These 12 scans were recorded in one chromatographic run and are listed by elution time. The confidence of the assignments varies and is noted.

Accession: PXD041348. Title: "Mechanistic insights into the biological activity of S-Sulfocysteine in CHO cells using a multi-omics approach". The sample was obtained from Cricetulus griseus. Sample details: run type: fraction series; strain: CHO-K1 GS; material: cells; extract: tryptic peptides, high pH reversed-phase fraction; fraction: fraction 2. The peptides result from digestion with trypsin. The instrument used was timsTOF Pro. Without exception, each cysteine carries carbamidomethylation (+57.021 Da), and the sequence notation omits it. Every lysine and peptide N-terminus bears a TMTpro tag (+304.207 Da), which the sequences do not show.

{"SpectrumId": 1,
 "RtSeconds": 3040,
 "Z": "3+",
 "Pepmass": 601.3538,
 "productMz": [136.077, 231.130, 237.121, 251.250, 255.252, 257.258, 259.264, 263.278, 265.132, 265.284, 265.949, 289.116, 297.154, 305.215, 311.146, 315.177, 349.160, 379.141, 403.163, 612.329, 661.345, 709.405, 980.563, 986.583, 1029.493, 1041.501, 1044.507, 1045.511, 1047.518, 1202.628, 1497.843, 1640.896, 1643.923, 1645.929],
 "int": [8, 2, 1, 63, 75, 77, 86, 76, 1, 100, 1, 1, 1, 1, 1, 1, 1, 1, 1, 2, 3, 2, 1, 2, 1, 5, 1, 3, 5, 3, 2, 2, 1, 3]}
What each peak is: y3 = 709.405, b4 = 661.345, intact tag = 305.215
Proposed peptide: GPSDKKEE 0.90

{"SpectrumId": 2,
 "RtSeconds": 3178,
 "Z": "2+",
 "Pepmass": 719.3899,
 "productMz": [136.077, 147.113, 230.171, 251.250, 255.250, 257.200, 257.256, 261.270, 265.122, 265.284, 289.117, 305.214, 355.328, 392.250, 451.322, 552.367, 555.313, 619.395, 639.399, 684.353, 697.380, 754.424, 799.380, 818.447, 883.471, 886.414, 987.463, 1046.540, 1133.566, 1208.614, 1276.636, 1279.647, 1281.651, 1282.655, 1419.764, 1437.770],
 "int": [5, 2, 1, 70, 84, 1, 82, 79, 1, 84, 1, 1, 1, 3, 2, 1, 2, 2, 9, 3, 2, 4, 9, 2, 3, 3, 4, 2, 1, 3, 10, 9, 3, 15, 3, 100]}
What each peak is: y1 = 451.322, y2 = 552.367, y3 = 639.399, y4 = 754.424, y5 = 883.471, y6 = 1046.540, b1 = 392.250, b2 = 555.313, b3 = 684.353, b4 = 799.380, b5 = 886.414, b6 = 987.463, parent = 1437.770, immonium Y = 136.077, intact tag = 305.214
Proposed peptide: SYEDSTK 0.90

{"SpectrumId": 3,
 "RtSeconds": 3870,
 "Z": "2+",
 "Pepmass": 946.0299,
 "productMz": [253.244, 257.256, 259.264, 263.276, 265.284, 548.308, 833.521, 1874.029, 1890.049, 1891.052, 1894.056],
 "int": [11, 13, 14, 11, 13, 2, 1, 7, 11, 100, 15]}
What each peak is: y4 = 833.521, b2 = 548.308, parent = 1891.052
Proposed peptide: QDLPNADEKPR 0.60 / other 0.40

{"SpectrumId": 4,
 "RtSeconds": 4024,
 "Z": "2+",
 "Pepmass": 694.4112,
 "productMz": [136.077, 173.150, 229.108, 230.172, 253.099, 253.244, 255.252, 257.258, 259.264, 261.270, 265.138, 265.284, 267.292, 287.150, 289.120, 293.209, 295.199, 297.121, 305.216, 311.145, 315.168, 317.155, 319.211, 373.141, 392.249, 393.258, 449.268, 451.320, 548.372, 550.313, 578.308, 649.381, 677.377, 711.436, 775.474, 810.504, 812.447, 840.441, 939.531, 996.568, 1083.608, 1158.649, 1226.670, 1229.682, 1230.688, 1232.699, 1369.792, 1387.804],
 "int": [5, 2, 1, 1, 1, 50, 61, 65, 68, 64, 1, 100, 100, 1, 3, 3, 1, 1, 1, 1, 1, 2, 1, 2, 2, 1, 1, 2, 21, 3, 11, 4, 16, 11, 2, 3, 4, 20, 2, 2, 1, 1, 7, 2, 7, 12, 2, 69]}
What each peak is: y1 = 451.320, y2 = 548.372, y3 = 711.436, y4 = 810.504, y6 = 996.568, b1 = 392.249, b2 = 449.268, b3 = 578.308, b4 = 677.377, b5 = 840.441, a3 = 550.313, a4 = 649.381, a5 = 812.447, parent = 1387.804, immonium Y = 136.077, intact tag = 305.216
Proposed peptide: SGEVYPK 0.90

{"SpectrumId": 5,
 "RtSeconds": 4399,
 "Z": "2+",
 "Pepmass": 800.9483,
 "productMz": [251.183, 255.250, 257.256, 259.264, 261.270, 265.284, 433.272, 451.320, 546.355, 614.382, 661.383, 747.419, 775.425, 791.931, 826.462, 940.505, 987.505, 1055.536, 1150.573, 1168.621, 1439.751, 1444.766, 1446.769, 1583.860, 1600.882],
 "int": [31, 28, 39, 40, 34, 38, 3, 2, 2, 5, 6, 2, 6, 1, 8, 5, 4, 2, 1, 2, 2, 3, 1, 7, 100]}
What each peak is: y1 = 451.320, y2 = 614.382, y4 = 826.462, y5 = 940.505, y6 = 1055.536, y7 = 1168.621, b1 = 433.272, b2 = 546.355, b3 = 661.383, b4 = 775.425, b6 = 987.505, b7 = 1150.573, parent-H2O^2+ = 791.931, parent = 1600.882
Proposed peptide: QIDNPDYK 0.90

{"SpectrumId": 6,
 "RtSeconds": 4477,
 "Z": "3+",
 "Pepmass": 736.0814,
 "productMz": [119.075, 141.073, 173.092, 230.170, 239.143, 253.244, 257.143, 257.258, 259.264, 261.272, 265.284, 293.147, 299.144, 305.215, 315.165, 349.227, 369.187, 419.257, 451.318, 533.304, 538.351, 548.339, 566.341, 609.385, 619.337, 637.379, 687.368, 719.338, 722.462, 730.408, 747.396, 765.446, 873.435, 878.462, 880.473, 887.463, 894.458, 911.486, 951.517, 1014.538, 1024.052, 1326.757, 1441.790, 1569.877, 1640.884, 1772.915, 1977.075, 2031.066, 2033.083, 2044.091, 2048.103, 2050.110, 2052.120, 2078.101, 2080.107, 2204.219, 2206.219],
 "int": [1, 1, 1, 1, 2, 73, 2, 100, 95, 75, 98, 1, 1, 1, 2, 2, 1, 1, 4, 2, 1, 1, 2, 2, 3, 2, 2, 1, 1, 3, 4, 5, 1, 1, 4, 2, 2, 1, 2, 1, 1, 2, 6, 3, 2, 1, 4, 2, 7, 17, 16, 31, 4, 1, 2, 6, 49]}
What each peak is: y1 = 451.318, y2 = 566.341, y3 = 637.379, y4 = 765.446, y5 = 880.473, b1 = 419.257, b3 = 619.337, b4 = 747.396, b5 = 894.458, b6 = 1326.757, b7 = 1441.790, b8 = 1569.877, b9 = 1640.884, b10^2+ = 878.462, y2-H2O = 548.339, parent-NH3^3+ = 730.408, parent = 2206.219, intact tag = 305.215
Proposed peptide: NAEQFKDQADK 0.90

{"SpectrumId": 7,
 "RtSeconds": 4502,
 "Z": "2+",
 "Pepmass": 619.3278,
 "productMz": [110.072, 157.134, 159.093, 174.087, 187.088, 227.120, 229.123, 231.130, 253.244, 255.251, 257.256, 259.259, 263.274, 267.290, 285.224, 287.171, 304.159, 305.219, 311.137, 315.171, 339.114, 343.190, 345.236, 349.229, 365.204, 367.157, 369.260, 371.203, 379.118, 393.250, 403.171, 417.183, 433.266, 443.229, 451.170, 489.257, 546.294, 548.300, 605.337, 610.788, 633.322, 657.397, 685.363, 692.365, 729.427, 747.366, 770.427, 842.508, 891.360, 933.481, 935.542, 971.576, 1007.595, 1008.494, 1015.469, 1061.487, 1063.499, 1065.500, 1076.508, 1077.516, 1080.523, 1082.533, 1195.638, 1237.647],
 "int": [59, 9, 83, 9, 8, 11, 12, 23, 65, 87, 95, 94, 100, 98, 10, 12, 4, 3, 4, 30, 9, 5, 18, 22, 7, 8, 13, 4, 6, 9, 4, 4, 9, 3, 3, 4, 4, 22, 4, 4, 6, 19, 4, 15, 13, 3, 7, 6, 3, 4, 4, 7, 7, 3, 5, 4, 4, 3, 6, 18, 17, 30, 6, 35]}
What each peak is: y2 = 304.159, y4 = 546.294, y5 = 633.322, y6 = 747.366, b2 = 605.337, b3 = 692.365, parent = 1237.647, immonium W = 159.093
Proposed peptide: WNSIEER 0.90

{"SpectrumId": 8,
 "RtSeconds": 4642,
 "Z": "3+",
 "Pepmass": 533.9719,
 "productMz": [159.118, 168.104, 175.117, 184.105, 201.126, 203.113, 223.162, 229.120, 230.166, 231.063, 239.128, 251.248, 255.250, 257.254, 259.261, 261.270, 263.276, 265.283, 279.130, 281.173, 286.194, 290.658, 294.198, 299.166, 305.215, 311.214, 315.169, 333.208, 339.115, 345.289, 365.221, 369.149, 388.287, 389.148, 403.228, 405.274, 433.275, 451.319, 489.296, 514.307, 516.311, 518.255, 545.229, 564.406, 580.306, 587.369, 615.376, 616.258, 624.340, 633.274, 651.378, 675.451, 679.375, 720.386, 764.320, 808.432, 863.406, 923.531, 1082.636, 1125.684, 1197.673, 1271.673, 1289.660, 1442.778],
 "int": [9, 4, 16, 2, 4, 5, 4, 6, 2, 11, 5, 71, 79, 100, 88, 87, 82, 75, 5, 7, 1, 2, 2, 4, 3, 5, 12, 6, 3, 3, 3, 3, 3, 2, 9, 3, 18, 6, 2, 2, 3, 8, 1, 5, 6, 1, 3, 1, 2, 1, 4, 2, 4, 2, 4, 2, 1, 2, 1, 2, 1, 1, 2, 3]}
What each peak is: y1 = 175.117, y3 = 403.228, y4 = 518.255, y5 = 633.274, y6 = 764.320, y7 = 863.406, b4 = 1082.636, b5 = 1197.673, y5-NH3 = 616.258, intact tag = 305.215
Proposed peptide: KVMDDLDR 0.90

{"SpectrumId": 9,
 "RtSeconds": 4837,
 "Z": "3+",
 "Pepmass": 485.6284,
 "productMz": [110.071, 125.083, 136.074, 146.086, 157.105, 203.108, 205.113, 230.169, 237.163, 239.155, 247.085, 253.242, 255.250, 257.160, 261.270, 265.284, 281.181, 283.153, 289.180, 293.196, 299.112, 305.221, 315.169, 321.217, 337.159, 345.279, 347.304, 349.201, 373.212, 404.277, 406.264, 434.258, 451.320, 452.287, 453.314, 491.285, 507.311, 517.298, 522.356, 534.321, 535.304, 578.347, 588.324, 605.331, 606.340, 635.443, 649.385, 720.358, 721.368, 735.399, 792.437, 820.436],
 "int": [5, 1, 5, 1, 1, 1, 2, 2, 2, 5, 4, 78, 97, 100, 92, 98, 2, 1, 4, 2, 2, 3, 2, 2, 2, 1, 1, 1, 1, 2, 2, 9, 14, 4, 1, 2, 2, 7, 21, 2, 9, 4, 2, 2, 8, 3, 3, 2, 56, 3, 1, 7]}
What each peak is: y1 = 451.320, y2 = 522.356, y3 = 635.443, b1 = 434.258, b2 = 535.304, b3 = 606.340, b4 = 721.368, b5 = 820.436, b2-H2O = 517.298, a1 = 406.264, a2 = 507.311, a3 = 578.347, a5 = 792.437
Proposed peptide: ETADVIAK 0.99

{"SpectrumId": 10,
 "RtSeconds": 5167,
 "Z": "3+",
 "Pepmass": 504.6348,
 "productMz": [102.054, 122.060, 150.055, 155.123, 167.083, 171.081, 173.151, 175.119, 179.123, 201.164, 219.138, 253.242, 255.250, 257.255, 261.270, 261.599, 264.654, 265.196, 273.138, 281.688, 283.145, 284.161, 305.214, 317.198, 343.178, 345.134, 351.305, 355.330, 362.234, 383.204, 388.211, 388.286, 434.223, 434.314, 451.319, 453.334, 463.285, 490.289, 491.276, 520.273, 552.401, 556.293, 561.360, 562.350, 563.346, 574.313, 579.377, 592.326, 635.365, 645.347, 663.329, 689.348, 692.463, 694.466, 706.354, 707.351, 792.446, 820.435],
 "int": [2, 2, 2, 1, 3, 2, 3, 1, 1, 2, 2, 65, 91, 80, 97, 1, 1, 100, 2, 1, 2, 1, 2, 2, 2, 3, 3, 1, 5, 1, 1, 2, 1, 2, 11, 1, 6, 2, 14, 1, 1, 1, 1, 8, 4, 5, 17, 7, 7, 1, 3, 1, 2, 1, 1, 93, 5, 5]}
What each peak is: y1 = 451.319, y2 = 579.377, y3 = 692.463, b1 = 362.234, b2 = 491.276, b3 = 592.326, b4 = 707.351, b5 = 820.435, y2-NH3 = 562.350, b3-H2O = 574.313, b4-H2O = 689.348, a2 = 463.285, immonium E = 102.054, intact tag = 305.214
Proposed peptide: GETDLIQK 0.99

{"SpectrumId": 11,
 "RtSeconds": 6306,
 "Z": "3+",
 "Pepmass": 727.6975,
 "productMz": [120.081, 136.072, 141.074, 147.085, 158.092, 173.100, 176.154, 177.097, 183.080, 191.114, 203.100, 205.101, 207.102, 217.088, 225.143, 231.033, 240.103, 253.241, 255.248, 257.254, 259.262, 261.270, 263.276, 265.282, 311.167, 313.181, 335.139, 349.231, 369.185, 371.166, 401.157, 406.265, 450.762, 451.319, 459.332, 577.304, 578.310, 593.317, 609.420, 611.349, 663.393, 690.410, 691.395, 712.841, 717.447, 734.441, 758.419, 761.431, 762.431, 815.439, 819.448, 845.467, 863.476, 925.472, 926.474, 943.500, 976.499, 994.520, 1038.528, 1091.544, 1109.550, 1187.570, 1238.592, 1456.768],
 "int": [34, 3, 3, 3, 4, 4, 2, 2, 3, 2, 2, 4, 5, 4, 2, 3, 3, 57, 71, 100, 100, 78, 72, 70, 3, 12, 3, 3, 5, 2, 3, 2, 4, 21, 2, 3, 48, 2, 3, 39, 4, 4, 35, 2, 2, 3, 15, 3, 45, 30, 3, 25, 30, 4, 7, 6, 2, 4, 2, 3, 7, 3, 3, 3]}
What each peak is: y1 = 451.319, y2 = 611.349, y3 = 758.419, y4 = 815.439, y5 = 943.500, y7 = 1187.570, b1 = 406.265, b3 = 578.310, b4 = 691.395, b5 = 762.431, b6 = 863.476, b7 = 994.520, b8 = 1109.550, b9 = 1238.592, y5-NH3 = 926.474, b6-H2O = 845.467, b8-H2O = 1091.544, a5 = 734.441, immonium F = 120.081
Proposed peptide: TGDIATMDEQGFCK 0.99

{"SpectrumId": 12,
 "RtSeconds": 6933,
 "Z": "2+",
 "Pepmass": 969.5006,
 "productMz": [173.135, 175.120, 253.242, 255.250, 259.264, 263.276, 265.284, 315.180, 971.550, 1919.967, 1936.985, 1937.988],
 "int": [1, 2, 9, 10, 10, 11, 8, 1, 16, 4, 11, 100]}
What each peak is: y1 = 175.120, parent = 1937.988
Proposed peptide: DLANGSITWADVESR 0.60 / other 0.40